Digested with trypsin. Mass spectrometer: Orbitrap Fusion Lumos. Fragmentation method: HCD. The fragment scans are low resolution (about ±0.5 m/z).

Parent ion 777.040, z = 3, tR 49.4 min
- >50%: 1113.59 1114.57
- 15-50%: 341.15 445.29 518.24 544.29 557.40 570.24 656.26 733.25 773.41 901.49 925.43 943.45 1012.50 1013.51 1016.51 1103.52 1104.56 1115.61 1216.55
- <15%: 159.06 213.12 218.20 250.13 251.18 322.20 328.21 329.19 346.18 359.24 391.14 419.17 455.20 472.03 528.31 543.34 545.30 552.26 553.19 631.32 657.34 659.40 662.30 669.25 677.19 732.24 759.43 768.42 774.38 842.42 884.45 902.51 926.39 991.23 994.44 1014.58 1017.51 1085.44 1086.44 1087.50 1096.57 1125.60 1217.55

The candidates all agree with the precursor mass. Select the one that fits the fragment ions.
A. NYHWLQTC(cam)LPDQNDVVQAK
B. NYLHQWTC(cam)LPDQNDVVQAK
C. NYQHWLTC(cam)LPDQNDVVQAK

B, NYLHQWTC(cam)LPDQNDVVQAK.

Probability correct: 99%
Fragment ions: y2 218.20, y3 346.18, y4 445.29, y5 544.29, y6 659.40, y7 773.41, y8 901.49, y9 1016.51, y10 1113.59, y10^2+ 557.40, b3 391.14, b4 528.31, b5 656.26, b6 842.42, b7 943.45, b8 1103.52, b8^2+ 552.26, b9 1216.55, y3-H2O 328.21, y10-NH3 1096.57, b7-H2O 925.43, b8-H2O 1085.44, b8-NH3 1086.44, a2 250.13, y8-NH3 or b14-H2O^2+ 884.45, Imm-W 159.06, y7 iso1 774.38, y8 iso1 902.51, y9 iso1 1017.51, b8-NH3 iso1 1087.50, b8 iso1 1104.56, y10 iso1 1114.57, b9 iso1 1217.55